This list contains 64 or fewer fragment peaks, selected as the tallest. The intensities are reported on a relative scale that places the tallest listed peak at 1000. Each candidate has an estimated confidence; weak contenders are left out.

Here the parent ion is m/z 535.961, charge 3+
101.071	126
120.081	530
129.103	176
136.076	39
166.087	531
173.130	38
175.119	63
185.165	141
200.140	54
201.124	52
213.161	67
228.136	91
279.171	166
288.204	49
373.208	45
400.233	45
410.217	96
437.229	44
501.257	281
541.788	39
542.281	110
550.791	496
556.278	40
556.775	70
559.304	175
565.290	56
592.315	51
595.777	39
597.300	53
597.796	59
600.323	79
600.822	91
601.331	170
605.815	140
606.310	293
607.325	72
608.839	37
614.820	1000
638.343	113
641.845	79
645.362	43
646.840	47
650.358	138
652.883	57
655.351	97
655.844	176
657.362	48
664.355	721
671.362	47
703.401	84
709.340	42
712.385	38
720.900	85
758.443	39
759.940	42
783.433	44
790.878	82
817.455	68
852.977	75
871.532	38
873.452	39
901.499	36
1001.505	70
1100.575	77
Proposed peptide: RKDKESEQVQVLF (prob. 99%)
PTMs: none
Molecular formula: C70H116N20O23
Monoisotopic mass: 1604.8522 Da
Backbone bonds with an ion: 7 of 12
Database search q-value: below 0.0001
Fragment ions:
Imm-Q	101.071
Imm-F	120.081
y(1)	166.087
internal VL-CO	185.165
internal QV-CO	200.140
internal VL	213.161
internal QV	228.136
y(2)	279.171
b(3)	400.233
b(7)²⁺	437.229
b(8)²⁺	501.257
b(9)-H2O²⁺	541.788
b(9)-NH3²⁺	542.281
b(9)²⁺	550.791
b(10)-H2O²⁺	605.815
b(10)-NH3²⁺	606.310
b(10)²⁺	614.820
b(11)-H2O²⁺	655.351
b(11)-NH3²⁺	655.844
b(11)²⁺	664.355
b(12)-NH3²⁺	712.385
b(12)²⁺	720.900
b(7)	873.452
b(8)	1001.505
b(9)	1100.575

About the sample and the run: Organisms in this study: Nitratidesulfovibrio vulgaris str. Hildenborough and Methanococcus maripaludis S2. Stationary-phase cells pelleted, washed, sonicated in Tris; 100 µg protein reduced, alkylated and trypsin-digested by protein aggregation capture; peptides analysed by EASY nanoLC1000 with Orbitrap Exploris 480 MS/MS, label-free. The sample: material: whole cells; medium: CCMA medium, anaerobic, 37 °C; time: stationary phase. Digestion of the proteins employed trypsin. Note that the data were acquired on Orbitrap Exploris 480 with HCD fragmentation.